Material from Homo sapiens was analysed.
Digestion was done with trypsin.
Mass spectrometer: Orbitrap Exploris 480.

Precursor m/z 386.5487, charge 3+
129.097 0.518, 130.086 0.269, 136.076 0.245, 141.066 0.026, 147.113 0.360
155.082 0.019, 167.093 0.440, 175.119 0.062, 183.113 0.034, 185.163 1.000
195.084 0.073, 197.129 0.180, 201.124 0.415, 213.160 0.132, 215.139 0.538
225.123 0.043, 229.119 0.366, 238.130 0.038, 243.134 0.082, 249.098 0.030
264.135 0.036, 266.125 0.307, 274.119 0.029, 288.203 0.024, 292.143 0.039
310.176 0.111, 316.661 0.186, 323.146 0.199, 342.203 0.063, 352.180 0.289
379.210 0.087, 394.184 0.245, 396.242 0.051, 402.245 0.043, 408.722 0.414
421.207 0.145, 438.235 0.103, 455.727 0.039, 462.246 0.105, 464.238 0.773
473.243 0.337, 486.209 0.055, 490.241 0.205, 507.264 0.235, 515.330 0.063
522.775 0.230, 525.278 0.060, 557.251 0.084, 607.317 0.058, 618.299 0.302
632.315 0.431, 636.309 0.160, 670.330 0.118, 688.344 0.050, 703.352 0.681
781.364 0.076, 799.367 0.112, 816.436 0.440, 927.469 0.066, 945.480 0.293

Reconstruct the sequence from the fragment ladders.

The precursor at m/z 386.5487, charge 3+, has a neutral mass of 1156.624 Da.

y series, C-terminal residue first, counted from water plus a proton (19.018):
y1 147.113: +128.095 = K
y2 310.176: +163.063 = Y
y3 438.235: +128.059 = Q
y4 632.315: +194.080 = H(+57.02)
y5 703.352: +71.037 = A
y6 816.436: +113.084 = L/I
y7 945.480: +129.044 = E
Going from the last y ion to the whole peptide (MH+): 212.15 = a mass that would fit L/I + V

b ladder, read from the N-terminal end, beginning with a proton (1.007):
b2 213.160: +212.153 = a mass that would fit L/I + V
b3 342.203: +129.043 = E

These steps get as far as {212.153}ELAH[Carbamidomethyl]QYK, leaving the gaps open. Any L could be I.

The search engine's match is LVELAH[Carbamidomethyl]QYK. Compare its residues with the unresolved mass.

LV accounts for the 212.153 gap (calc. 212.152).
Whole peptide: calculated 1156.624 Da, measured 1156.624.

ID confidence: 0.90
Ions assigned:
130.09: y1-17
136.08: Imm-Y
147.11: y1
185.16: a2
201.12: internal-VE-28
213.16: b2
215.14: internal-EL-28
225.12: internal-EL-18
229.12: internal-VE
238.13: internal-AH[Carbamidomethyl]-28
243.13: internal-EL
266.13: internal-AH[Carbamidomethyl]
310.18: y2
316.66: y4^2
323.15: internal-H[Carbamidomethyl]Q
342.20: b3
352.18: y5^2
379.21: internal-LAH[Carbamidomethyl]
394.18: internal-AH[Carbamidomethyl]Q
408.72: y6^2
421.21: y3-17
438.24: y3
464.24: y7-18^2
473.24: y7^2
486.21: internal-H[Carbamidomethyl]QY
507.26: internal-LAH[Carbamidomethyl]Q
522.78: y8^2
557.25: internal-AH[Carbamidomethyl]QY
632.32: y4
703.35: y5
816.44: y6
927.47: y7-18
945.48: y7